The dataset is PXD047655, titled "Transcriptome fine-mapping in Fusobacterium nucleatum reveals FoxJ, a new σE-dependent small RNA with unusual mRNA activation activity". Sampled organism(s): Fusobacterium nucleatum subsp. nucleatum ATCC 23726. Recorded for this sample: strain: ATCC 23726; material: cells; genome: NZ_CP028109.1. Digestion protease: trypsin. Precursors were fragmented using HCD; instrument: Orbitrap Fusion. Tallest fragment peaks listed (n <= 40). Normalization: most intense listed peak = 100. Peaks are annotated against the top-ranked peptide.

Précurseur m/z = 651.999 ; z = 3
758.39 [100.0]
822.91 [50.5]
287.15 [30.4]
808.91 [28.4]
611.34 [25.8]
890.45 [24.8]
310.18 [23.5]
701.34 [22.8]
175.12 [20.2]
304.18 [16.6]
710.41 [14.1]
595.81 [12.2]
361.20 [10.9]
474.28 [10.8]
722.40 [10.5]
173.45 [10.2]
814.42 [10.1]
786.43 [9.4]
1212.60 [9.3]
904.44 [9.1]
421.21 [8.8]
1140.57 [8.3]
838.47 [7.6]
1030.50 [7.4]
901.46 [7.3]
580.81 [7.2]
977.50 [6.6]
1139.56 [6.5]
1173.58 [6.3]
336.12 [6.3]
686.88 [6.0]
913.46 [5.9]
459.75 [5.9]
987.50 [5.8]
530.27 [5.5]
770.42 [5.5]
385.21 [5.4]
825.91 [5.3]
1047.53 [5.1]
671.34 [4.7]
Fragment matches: 758.39 = b13²⁺; 822.91 = b14²⁺; 287.15 = b2-NH3; 310.18 = y2; 701.34 = b6; 304.18 = b2; 595.81 = b10²⁺; 814.42 = b7; 786.43 = a7; 904.44 = b15²⁺; 421.21 = y3-H2O; 1140.57 = y9; 977.50 = parent²⁺; 1173.58 = b10-NH3; 530.27 = b4; 825.91 = y14²⁺
Leading candidate: FRPEGNIYGRPIDEYK
How sure: 0.99
PTMs: none
Theoretical neutral mass: 1952.9745 Da
Explained intensity: 56%
From protein: Urocanate hydratase (hutU, D5RDU2)
Position in protein: 84-99
Taxon: Fusobacterium nucleatum
Precursor neutral mass: 1952.975 Da
Order not fixed by the main ion series: F1-R2, P3-E4, G5-N6, Y8-R10, P11-D13